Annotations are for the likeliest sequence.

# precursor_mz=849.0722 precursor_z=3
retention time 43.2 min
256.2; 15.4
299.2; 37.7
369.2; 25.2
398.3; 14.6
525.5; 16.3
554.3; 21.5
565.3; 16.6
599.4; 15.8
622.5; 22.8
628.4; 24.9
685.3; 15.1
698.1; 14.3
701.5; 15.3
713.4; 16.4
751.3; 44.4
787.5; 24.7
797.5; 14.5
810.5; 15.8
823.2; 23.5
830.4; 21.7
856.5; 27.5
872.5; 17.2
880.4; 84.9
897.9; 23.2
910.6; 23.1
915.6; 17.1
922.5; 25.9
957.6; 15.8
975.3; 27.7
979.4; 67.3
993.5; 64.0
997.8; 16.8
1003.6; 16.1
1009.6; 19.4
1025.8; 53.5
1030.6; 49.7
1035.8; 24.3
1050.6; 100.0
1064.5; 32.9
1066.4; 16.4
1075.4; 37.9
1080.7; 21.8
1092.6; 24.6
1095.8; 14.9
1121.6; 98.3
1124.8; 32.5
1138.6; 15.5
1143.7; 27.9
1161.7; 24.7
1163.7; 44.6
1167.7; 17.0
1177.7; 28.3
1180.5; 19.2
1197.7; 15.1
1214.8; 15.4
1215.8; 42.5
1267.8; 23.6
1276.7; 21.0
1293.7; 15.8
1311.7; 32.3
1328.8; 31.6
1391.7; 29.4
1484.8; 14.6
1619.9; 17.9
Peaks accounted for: 1050.6 = y8 or b10; 1121.6 = y9; 880.4 = y6; 979.4 = y7; 751.3 = y5; 1064.5 = b19++; 1311.7 = b12; 628.4 = b6; 897.9 = b17++; 830.4 = b8-H2O; 1180.5 = b11-NH3; 565.3 = y4; 599.4 = b11++; 1197.7 = b11; 685.3 = b7
Best candidate: TEGINIGYMAFNIAAVEE(cam)FQDR
Conf.: 50%
Next best: TEGINIGYMAFNIAAVEEFQD(cam)R, 20%
Observed mass: 2544.195 Da

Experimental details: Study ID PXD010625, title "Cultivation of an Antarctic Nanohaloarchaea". The proteins were cleaved with trypsin. Instrument for these spectra: Orbitrap Fusion Lumos. Fragment tolerance: 0.5 m/z.